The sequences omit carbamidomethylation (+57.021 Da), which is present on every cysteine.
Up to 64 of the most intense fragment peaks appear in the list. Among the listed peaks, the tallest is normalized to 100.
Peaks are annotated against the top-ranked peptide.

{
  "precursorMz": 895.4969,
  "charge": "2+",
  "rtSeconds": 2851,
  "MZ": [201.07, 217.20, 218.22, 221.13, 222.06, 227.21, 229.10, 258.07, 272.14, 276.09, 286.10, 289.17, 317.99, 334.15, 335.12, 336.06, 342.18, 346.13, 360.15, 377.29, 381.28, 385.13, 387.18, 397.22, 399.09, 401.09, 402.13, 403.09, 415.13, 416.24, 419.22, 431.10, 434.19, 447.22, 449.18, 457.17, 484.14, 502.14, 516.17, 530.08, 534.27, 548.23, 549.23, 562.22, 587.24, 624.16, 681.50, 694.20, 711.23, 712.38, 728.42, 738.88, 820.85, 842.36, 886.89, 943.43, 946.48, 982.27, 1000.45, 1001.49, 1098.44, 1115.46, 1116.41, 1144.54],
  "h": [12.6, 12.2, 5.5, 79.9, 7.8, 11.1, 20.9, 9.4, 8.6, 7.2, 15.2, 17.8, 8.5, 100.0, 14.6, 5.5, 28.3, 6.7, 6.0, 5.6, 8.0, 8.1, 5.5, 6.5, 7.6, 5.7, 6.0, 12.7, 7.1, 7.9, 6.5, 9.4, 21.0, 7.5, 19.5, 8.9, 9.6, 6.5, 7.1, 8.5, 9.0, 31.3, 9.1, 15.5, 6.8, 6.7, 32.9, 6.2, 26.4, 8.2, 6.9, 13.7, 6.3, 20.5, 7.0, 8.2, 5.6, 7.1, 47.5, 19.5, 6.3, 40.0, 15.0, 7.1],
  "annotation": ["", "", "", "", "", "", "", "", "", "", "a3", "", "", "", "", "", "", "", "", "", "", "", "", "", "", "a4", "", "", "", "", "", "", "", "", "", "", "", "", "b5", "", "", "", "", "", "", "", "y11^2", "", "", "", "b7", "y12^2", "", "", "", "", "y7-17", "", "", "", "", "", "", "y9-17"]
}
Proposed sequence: VVDDSIVVIENIYRR
Match confidence: strong, 90%
PTMs: none; Calculated monoisotopic mass: 1788.9734 Da; Precursor mass error: +3.3 ppm

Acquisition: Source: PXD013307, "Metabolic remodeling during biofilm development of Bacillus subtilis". Sample: Bacillus subtilis subsp. subtilis NCIB 3610 = ATCC 6051 = DSM 10. Protein cleavage by trypsin. MS/MS fragmentation: HCD. Fragments were measured at unit resolution, so match them within 0.5 m/z.